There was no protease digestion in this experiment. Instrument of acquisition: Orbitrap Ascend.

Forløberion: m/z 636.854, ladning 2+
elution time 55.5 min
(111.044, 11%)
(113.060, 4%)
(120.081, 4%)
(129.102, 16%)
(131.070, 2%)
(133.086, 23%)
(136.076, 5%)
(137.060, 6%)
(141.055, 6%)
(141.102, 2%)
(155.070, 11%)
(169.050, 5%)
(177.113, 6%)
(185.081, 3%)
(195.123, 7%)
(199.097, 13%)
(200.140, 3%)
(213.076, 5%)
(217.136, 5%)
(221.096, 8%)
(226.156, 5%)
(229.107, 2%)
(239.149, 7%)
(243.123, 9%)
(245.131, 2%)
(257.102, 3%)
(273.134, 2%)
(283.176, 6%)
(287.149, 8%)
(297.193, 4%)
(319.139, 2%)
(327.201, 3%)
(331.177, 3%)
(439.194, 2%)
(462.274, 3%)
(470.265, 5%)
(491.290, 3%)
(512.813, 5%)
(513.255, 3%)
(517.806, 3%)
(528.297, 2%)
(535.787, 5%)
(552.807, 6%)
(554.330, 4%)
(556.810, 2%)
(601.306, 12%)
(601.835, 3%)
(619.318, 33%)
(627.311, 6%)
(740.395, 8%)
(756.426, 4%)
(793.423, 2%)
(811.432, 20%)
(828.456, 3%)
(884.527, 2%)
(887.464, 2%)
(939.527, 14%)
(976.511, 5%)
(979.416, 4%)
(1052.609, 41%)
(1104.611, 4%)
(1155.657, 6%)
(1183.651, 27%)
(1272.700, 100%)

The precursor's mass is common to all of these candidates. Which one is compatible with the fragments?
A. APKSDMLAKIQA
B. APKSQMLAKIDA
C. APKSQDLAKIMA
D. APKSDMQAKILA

C fits best. b and y ions matched to peaks: 6 for A, 5 for B, 13 for C and 6 for D.

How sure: 0.99
Fragment annotation: 141.102 -> a2, 221.096 -> y2, 297.193 -> b3, 462.274 -> y4, 470.265 -> b9++, 517.806 -> b10-H2O++, 552.807 -> y10++, 627.311 -> b6, 740.395 -> b7, 793.423 -> b8-H2O, 811.432 -> b8, 939.527 -> b9, 976.511 -> y9, 1052.609 -> b10, 1104.611 -> y10, 1155.657 -> a11, 1183.651 -> b11, 1272.700 -> p